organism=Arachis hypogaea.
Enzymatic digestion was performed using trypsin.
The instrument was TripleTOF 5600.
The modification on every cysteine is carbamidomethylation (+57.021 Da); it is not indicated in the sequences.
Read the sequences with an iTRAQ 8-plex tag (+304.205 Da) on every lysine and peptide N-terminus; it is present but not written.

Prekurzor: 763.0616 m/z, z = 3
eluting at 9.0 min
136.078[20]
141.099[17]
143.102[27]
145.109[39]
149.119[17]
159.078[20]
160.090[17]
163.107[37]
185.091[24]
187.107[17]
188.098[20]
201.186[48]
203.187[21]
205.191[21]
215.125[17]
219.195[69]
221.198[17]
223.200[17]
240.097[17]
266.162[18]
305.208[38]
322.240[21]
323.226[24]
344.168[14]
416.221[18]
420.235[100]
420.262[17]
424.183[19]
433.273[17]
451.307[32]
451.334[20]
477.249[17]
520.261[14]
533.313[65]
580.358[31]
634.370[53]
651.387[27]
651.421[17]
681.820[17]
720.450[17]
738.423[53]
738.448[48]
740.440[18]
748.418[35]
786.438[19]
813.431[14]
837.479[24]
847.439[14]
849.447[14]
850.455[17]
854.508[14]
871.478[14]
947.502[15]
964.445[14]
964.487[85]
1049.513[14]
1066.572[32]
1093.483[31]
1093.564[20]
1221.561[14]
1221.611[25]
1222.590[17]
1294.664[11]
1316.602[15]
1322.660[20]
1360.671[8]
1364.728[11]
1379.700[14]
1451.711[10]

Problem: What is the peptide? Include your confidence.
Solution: DITNTDEQTGAVSAEK 0.99

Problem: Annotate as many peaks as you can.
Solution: 420.235 b1 | 580.358 y2 | 634.370 b3 | 651.387 y3 | 738.423 y4 | 748.418 b4 | 849.447 b5 | 964.487 b6 | 1221.611 b8 | 1322.660 b9

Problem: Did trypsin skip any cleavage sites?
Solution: It has none.

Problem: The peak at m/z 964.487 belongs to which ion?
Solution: m/z 964.487 is labelled b6, which refers to the first 6 residues (DITNTD), charge 1+.